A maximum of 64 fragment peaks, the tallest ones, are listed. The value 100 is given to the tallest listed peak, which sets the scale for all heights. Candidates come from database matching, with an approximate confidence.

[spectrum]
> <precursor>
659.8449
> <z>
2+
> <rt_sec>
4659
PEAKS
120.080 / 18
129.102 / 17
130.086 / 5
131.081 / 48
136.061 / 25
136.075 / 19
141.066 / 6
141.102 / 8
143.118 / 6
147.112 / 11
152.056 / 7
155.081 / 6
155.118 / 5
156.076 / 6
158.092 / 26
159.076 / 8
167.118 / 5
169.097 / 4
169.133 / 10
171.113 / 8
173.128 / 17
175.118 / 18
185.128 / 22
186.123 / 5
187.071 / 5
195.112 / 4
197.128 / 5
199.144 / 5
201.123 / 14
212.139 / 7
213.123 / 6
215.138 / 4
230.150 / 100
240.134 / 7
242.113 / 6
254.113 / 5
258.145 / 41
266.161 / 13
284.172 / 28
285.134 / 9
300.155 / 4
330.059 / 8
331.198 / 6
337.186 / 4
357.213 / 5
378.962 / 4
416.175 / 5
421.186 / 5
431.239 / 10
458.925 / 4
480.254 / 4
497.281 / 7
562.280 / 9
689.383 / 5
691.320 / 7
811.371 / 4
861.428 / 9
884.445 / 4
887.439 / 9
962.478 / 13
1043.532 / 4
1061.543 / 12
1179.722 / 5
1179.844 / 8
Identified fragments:
- y1, 147.112
- y2, 284.172
- y3, 431.239
- y4, 562.280
- y5, 691.320
- y7, 861.428
- y8, 962.478
- y9, 1061.543
- b1, 159.076
- b2, 258.145
- b3, 357.213
- y1-H2O, 129.102
- y1-NH3, 130.086
- y2-H2O, 266.161
- y9-H2O, 1043.532
- b2-H2O, 240.134
- a1, 131.081
- a2, 230.150
- int GI-CO, 143.118
- int GI, 171.113
- int VT-CO, 173.128
- int VV, 199.144
- int VT, 201.123
- int FH, 285.134
- int GIE, 300.155
- int MFH, 416.175
- Imm-F, 120.080
Peptide call: [+57.0215]-TVVTGIEMFHK (80%); alternatively anything else (20%)
Neutral mass: 1317.675 Da

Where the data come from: Source species: Homo sapiens. Experimental condition: strain: OCI-AML5; material: cells. The proteins were cleaved with trypsin. Fragmentation by HCD; spectra measured on Q Exactive HF.